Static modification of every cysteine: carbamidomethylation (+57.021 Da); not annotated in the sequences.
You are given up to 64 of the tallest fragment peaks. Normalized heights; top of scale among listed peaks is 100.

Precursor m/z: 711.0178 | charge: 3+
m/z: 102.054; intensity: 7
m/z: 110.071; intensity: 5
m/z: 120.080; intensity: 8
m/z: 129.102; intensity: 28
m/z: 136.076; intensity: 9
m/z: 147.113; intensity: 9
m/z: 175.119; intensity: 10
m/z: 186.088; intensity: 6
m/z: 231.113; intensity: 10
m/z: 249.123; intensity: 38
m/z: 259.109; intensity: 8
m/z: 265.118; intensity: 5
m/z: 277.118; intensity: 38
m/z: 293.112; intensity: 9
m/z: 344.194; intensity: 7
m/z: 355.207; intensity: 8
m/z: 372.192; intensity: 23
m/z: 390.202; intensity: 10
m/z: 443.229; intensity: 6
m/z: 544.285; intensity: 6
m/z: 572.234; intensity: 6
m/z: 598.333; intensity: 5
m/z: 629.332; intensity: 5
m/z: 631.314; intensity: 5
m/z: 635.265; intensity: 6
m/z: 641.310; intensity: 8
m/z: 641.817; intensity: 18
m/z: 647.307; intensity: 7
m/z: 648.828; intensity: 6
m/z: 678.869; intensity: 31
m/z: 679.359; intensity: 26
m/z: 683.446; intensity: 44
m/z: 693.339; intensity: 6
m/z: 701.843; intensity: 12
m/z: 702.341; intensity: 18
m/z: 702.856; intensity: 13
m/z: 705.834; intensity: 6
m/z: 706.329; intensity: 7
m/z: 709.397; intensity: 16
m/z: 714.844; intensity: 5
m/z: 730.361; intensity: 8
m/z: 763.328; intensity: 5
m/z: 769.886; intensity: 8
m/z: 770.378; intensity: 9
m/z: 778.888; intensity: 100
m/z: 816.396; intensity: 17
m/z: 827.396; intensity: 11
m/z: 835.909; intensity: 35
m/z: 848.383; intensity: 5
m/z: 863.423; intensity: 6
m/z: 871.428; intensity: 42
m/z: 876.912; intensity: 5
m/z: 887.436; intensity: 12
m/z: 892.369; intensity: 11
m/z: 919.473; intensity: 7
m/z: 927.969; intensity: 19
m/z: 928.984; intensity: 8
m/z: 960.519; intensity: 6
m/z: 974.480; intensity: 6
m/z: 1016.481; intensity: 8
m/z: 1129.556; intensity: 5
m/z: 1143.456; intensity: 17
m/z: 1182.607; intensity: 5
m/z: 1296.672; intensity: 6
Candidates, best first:
- EFIANPYNDETKPEKHAK: 0.99
Mods: none
Elemental formula: C95H143N25O31
Calculated monoisotopic mass: 2130.0382 Da
Cleavages seen: 10 of 17
Assigned peaks:
147.113	y1
355.207	y3
709.397	y6
1182.607	y10
648.828	y11^2
730.361	y12^2
778.888	y13^2
835.909	y14^2
871.428	y15^2
927.969	y16^2
277.118	b2
390.202	b3
129.102	y1-H2O
769.886	y13-H2O^2
770.378	y13-NH3^2
827.396	y14-NH3^2
259.109	b2-H2O
372.192	b3-H2O
443.229	b4-H2O
102.054	a1
249.123	a2
186.088	AN internal
110.071	imm. H
120.080	imm. F
136.076	imm. Y
Likely co-fragmented peptide: EYLEAGQSPQSGR (2+), giving y1 175.119, b2 293.112, y5 544.285, y6 631.314, y8 816.396, y9 887.436, y10 1016.481, y11 1129.556

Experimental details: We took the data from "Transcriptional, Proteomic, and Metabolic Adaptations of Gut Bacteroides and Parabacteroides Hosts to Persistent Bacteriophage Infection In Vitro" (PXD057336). The peptides come from proteins digested with trypsin. The peptide ions were fragmented by HCD; the mass spectrometer was Orbitrap Exploris 480.